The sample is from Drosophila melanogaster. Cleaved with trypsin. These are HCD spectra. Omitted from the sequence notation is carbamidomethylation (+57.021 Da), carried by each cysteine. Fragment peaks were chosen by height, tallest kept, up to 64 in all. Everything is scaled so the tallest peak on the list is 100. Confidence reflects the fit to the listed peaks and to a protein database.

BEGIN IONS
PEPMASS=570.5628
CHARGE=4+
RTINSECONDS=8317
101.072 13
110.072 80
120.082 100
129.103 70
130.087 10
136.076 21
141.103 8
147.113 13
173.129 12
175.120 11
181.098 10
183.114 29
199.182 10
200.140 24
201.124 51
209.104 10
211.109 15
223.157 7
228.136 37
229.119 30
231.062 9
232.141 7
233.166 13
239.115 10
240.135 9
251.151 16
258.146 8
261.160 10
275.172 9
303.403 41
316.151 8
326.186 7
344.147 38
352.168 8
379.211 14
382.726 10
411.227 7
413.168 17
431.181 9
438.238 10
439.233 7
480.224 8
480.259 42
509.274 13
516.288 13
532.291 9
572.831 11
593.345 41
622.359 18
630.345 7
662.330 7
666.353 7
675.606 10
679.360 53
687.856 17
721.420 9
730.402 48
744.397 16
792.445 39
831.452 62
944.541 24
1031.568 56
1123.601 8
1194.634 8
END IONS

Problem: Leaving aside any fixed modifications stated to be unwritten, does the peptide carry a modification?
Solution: No modification to report.

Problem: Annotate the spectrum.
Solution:
immonium Q	101.072
immonium H	110.072
immonium F	120.082
internal-IS-CO	173.129
y1	175.120
b2-NH3	183.114
b2	200.140
internal-IS	201.124
internal-HL-CO	223.157
internal-LD	229.119
internal-DD	231.062
y2	232.141
internal-FI-CO	233.166
internal-TH	239.115
internal-HL	251.151
internal-FI	261.160
internal-DIS	316.151
internal-LDD	344.147
internal-FGF	352.168
y3	379.211
internal-DDIS	431.181
internal-SLTH	439.233
internal-QFGF	480.224
y4	480.259
y9^2	516.288
b5	532.291
y10^2	572.831
y5	593.345
y11^2	630.345
b6-NH3	662.330
b6	679.360
y12^2	687.856
y6	730.402
y13^2	744.397
b7	792.445
y7	831.452
y8	944.541
y9	1031.568

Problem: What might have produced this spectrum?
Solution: AKQFGFILDDISLTHLTFGR (confidence 0.99)

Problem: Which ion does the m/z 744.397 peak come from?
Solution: Identity of m/z 744.397: y13^2 - the last 13 residues (LDDISLTHLTFGR), charge 2+.

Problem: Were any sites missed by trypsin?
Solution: Missed after K2; count 1.

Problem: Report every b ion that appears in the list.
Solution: b2, b5, b6 and b7.